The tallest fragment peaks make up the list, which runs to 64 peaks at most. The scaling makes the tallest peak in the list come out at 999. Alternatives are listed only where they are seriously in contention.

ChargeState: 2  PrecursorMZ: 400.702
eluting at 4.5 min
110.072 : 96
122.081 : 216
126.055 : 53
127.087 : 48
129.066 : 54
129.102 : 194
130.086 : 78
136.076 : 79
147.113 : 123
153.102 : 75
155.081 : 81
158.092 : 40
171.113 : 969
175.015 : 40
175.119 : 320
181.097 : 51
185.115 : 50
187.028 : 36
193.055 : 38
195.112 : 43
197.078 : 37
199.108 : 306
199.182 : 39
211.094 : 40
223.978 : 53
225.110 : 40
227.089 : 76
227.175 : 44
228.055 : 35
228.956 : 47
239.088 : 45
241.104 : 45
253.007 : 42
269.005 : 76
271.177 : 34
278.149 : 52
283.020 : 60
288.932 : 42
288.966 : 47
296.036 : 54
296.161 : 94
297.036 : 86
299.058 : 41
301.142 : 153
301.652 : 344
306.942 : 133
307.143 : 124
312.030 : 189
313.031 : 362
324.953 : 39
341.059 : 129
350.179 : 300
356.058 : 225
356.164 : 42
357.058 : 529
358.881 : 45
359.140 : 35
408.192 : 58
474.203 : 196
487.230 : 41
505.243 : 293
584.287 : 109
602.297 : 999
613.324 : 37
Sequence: TPPPTC[Carbamidomethyl]K - very high
Molecular formula: C34H57N9O11S
Calculated mass: 799.3898 Da
Explained intensity: 50%
Bond coverage: 6 of 6
Neutral mass: 799.389 Da
Peak labels:
  147.11 y1
  307.14 y2
  408.19 y3
  505.24 y4
  602.30 y5
  301.65 y5 2+
  350.18 y6 2+
  199.11 b2
  296.16 b3
  129.10 y1-H2O
  130.09 y1-NH3
  487.23 y4-H2O
  584.29 y5-H2O
  181.10 b2-H2O
  278.15 b3-H2O
  171.11 a2
  195.11 internal PP
  359.14 internal PTC[Carbamidomethyl]

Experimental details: Organism: Salmo salar. Conditions of this sample: material: blood serum. Proteolytic enzyme: trypsin. Acquired on Q Exactive with HCD.